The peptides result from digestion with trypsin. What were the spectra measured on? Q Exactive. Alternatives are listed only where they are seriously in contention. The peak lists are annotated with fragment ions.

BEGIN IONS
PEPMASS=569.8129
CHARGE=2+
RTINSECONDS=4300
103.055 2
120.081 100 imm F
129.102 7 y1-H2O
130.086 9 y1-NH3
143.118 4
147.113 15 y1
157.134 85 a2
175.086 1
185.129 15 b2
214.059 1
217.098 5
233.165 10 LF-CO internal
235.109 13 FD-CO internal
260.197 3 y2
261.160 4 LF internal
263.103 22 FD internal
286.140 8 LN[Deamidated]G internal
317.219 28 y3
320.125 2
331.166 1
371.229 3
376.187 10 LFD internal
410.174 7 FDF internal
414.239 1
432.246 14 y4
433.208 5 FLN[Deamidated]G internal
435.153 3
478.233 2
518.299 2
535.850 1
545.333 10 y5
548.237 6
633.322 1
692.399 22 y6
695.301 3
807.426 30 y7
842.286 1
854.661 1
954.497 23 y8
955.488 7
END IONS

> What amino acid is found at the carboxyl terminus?
It is lysine (K).

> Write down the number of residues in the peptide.
It has 10 residues.

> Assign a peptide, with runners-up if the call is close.
ALFDFLN[Deamidated]GIK
Reliability: 99%

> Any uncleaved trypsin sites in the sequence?
None were missed.

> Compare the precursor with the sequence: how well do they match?
Error +3.7 ppm vs. calculated m/z 569.8108.

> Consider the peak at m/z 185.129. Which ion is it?
The m/z 185.129 peak is b2, meaning the first 2 residues (AL), charge 1+.

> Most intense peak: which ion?
That peak, m/z 120.081, is imm F: the immonium ion of phenylalanine.